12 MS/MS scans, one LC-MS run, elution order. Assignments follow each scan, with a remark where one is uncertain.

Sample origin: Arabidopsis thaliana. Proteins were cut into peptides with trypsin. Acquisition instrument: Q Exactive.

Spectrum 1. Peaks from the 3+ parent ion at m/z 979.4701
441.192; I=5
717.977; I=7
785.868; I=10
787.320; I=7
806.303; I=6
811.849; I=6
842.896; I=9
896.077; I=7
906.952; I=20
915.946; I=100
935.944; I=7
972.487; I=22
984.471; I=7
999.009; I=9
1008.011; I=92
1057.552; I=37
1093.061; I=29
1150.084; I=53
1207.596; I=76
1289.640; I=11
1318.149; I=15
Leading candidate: GGSTGYDNAVALP[Oxidation]AGGRGDEEELSKENVK
Assignment confidence: 0.30
Interpreted peaks:
mz,ion
806.303,b9-17
915.946,y17^2+
972.487,y18^2+
999.009,y19-18^2+
1008.011,y19^2+
1057.552,y20^2+
1093.061,y21^2+
1150.084,y22^2+
1207.596,y23^2+

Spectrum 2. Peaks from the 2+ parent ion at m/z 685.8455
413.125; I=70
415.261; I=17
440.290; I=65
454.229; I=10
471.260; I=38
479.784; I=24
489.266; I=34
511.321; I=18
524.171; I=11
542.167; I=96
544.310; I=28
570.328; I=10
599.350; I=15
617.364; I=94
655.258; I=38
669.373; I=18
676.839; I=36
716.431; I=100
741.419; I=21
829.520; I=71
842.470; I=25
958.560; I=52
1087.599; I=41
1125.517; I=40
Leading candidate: GD[Dehydrated]EEELVKENVK
Assignment confidence: 0.80
Competing matches: GDE[Dehydrated]EELVKENVK [0.10]
Source protein: Oxygen-evolving enhancer protein 1-1, chloroplastic (PSBO1, P23321) | Taxon: Arabidopsis thaliana
Interpreted peaks (top candidate):
mz,ion
413.125,b4
415.261,y7^2+
471.260,y4-18
479.784,y8^2+
489.266,y4
524.171,b5-18
542.167,b5
544.310,y9^2+
599.350,y5-18
617.364,y5
655.258,b6
676.839,parent-18^2+
716.431,y6
829.520,y7
958.560,y8
1087.599,y9
1125.517,b10

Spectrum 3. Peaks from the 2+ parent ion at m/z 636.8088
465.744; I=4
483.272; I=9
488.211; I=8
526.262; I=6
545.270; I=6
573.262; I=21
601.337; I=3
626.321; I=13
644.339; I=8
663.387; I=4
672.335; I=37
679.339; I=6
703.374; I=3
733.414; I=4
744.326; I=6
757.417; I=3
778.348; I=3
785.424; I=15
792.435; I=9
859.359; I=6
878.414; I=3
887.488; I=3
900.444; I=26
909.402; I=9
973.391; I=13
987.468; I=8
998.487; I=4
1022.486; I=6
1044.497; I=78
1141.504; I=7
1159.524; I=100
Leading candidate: IDGSDIVS[Formyl]EGPR
Assignment confidence: 0.85
Precursor mass error: +2.9 ppm | Matched intensity: 68% | Order not fixed by the main ion series: S8-R12
Interpreted peaks:
mz,ion
573.262,y5
672.335,y6
785.424,y7
900.444,y8
987.468,y9
1044.497,y10
1141.504,y11-18
1159.524,y11

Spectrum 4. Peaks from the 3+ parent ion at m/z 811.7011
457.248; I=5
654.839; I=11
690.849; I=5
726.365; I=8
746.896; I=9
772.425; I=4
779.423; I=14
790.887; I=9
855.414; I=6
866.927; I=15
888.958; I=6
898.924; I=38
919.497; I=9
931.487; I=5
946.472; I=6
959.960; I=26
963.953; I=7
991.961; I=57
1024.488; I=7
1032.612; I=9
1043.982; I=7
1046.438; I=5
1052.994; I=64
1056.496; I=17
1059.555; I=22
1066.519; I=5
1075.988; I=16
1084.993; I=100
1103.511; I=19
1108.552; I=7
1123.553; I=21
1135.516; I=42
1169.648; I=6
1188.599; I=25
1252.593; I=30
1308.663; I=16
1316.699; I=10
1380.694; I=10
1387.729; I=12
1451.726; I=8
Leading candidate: YTGEGESEEAKEGM[Oxidation]FVK[Trimethyl]GYTY
Assignment confidence: 0.85
Precursor mass error: +3.5 ppm | Matched intensity: 80% | Order not fixed by the main ion series: G3-E4, G5-E6, V16-Y19, T20-Y21
Interpreted peaks:
mz,ion
690.849,y11^2+
726.365,y12^2+
772.425,y6
790.887,y13^2+
855.414,y14^2+
866.927,y15-64^2+
898.924,y15^2+
919.497,y7
959.960,y17-64^2+
991.961,y17^2+
1052.994,y19-64^2+
1059.555,y9-64
1066.519,y8
1075.988,b19^2+
1084.993,y19^2+
1103.511,y20-64^2+
1123.553,y9
1135.516,y20^2+
1188.599,y10-64
1252.593,y10
1316.699,y11-64
1380.694,y11
1387.729,y12-64
1451.726,y12

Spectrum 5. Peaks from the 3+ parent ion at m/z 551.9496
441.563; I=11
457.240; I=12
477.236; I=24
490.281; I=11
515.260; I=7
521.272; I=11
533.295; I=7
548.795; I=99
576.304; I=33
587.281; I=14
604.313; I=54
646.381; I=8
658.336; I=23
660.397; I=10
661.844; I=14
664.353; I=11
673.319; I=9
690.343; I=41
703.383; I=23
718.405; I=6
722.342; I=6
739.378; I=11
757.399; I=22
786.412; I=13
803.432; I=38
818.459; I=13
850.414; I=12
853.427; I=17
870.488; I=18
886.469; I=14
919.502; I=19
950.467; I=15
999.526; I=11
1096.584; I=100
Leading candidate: DKVNFVM[Oxidation]LNVDNTK with an M+1 precursor
Assignment confidence: 0.99
Matched intensity: 41% | Order not fixed by the main ion series: D1-N4, D11-K14
Interpreted peaks:
mz,ion
457.240,b4
477.236,y4
576.304,y5
587.281,b5-17
604.313,b5
673.319,y6-17
690.343,y6
703.383,b6
786.412,y7-17
803.432,y7
850.414,b7
886.469,y8-64
950.467,y8

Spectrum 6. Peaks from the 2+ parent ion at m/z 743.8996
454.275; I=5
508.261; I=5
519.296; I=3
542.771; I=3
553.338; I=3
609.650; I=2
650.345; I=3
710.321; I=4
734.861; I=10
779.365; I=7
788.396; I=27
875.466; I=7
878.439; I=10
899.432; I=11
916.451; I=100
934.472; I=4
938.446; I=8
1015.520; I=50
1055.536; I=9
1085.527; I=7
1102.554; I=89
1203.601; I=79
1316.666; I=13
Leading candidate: GLLTSVQD[Dehydrated]TASSVAR
Assignment confidence: 0.70
Competing matches: GLLTSVQDT[Dehydrated]ASSVAR [0.10]
Interpreted peaks (top candidate):
mz,ion
454.275,b5-18
508.261,y10^2+
519.296,y5
542.771,y11-18^2+
553.338,b6-18
788.396,y8
899.432,y9-17
916.451,y9
1015.520,y10
1055.536,b11
1085.527,y11-17
1102.554,y11
1203.601,y12
1316.666,y13

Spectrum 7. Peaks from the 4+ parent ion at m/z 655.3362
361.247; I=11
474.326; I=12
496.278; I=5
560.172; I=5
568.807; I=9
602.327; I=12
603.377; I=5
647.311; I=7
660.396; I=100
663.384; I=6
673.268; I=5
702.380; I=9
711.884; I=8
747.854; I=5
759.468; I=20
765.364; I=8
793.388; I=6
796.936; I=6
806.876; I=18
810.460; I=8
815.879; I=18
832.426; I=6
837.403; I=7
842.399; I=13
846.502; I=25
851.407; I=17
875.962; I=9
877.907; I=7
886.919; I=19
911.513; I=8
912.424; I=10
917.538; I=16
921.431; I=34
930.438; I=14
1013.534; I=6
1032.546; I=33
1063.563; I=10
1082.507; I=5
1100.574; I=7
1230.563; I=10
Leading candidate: GDEEELSKENVK[Carbamidomethyl]NTAASVGEITLK
Assignment confidence: 0.50
Competing matches: GDEEELSK[Carbamidomethyl]ENVKNTAASVGEITLK [0.20]
Interpreted peaks (top candidate):
mz,ion
361.247,y3
474.326,y4
602.327,y12^2+
603.377,y5
660.396,y6
673.268,b6
759.468,y7
765.364,b13^2+
806.876,b14-18^2+
815.879,b14^2+
842.399,b15-18^2+
846.502,y8
851.407,b15^2+
877.907,b16-18^2+
886.919,b16^2+
917.538,y9
921.431,b17-18^2+
930.438,b17^2+
1230.563,b11

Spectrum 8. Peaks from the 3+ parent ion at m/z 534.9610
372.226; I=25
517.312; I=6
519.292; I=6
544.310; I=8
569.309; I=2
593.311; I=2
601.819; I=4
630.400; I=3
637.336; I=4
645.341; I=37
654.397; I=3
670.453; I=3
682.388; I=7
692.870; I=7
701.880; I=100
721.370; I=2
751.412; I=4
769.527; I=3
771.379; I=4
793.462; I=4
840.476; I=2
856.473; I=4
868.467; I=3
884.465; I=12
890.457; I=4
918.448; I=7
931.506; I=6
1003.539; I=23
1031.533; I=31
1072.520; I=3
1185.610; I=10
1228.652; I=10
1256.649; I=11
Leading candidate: TVISDRPLW[Oxidation]FPGAK
Assignment confidence: 0.75
Interpreted peaks:
mz,ion
372.226,y4
519.292,y5
544.310,y9^2+
593.311,y10-17^2+
601.819,y10^2+
645.341,y11^2+
692.870,y12-18^2+
701.880,y12^2+
721.370,y6
751.412,y13^2+
931.506,y8
1185.610,y10-17

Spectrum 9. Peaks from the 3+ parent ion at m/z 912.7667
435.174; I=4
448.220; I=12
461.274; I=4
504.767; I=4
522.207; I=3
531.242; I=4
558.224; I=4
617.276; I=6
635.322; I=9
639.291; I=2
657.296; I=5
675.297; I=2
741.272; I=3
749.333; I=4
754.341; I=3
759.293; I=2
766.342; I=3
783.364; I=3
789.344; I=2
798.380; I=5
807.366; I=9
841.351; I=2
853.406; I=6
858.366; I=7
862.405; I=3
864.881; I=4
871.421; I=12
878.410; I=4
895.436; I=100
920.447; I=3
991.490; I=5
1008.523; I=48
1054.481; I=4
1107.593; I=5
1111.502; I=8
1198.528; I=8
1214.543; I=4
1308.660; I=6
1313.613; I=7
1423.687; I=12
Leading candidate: ATTEQSGPVGGDNVDSNVLPYC[Propionamide]SINK
Assignment confidence: 0.40
Interpreted peaks:
mz,ion
435.174,int PYC[Propionamide]
448.220,y7^2+
461.274,y4
504.767,y8^2+
522.207,int PYC[Propionamide]S
531.242,b5
635.322,y5
657.296,b7-18
675.297,b7
749.333,int PYC[Propionamide]SIN
754.341,b8-18
798.380,y6
853.406,b9-18
871.421,b9
878.410,y7-17
895.436,y7
991.490,y8-17
1008.523,y8
1107.593,y9
1214.543,b13
1308.660,y11
1313.613,b14
1423.687,y12

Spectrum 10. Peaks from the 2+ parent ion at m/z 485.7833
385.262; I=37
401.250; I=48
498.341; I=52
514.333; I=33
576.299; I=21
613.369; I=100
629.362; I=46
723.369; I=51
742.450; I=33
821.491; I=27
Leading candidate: EVIDIIP[Oxidation]R
Assignment confidence: 0.70
Interpreted peaks:
mz,ion
401.250,y3
514.333,y4
629.362,y5
742.450,y6

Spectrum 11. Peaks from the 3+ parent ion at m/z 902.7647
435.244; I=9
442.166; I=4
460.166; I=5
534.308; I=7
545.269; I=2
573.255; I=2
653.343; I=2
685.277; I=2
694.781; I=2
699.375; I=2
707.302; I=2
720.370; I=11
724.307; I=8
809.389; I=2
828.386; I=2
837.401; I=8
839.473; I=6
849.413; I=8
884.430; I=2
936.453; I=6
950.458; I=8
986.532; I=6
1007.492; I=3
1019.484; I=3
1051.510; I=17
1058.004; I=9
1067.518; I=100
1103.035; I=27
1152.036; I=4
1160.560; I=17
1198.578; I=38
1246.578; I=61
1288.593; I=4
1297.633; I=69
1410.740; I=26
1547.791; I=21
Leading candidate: ITGDDAP[Oxidation]GETWHIVFTTEGEVPYR
Assignment confidence: 0.60
Competing matches: ITGDDAPGETW[Oxidation]HIVFTTEGEVPYR [0.10]
Interpreted peaks (top candidate):
mz,ion
435.244,y3
534.308,y4
573.255,b6
720.370,y6
724.307,int P[Oxidation]GETWH
828.386,b15^2+
849.413,y7
950.458,y8
1051.510,y9
1067.518,y18^2+
1103.035,y19^2+
1152.036,y20-17^2+
1160.560,y20^2+
1198.578,y10
1246.578,y22^2+
1288.593,y23-17^2+
1297.633,y11
1410.740,y12
1547.791,y13

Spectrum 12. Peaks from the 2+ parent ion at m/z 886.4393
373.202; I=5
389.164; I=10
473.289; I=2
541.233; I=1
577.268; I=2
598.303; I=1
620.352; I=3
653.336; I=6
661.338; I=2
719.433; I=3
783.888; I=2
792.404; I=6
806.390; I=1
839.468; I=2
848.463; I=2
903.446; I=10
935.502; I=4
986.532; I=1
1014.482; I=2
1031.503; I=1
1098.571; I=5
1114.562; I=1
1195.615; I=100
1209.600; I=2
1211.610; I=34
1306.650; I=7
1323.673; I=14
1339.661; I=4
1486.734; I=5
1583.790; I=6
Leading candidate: unknown